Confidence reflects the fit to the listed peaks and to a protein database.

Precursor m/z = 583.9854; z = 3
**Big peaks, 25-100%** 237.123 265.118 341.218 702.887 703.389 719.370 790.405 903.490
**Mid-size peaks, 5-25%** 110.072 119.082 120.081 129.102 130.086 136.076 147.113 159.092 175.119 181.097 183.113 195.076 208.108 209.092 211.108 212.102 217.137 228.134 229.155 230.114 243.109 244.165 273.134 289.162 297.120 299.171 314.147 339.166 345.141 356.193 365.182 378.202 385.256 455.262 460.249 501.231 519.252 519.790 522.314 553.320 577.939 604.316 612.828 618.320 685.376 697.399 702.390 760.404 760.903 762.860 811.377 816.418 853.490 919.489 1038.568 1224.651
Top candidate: LNQAVWGQGVK(+114.04)NPPK (0.99)
Molecular formula: C78H124N24O22; Precursor mass error: +1.2 ppm; Backbone bonds with an ion: 10 of 14; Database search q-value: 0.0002; Protein's organism: Phaffia rhodozyma; Neutral mass: 1748.934 Da; Order not fixed by the main ion series: L1-N2, A4-V5, G7-Q8, G9-V10
Peaks accounted for: {"y1-H2O": 129.102, "y1-NH3": 130.086, "y1": 147.113, "imm W": 159.092, "b2-NH3": 211.108, "b2": 228.134, "GQG internal": 243.109, "y2": 244.165, "QAV internal": 299.171, "NQA internal": 314.147, "b3-NH3": 339.166, "y3": 341.218, "b3": 356.193, "y4": 455.262, "y9 2+": 519.790, "y10-NH3 2+": 604.316, "y10 2+": 612.828, "y5": 697.399, "y7": 853.490, "y9": 1038.568, "y10": 1224.651}
Probable co-eluting peptide: TYLATVTENR, charge 2, m/z 584.30; its peaks: y1 175.119, b2 265.118, y2 289.162, b3 378.202, y4 519.252, y5 618.320, y6 719.370, y7 790.405, y8 903.490

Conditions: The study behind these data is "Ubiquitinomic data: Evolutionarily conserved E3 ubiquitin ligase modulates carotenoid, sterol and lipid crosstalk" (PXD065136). Derived from Phaffia rhodozyma. Digested with trypsin. These are HCD spectra acquired on Q Exactive HF-X.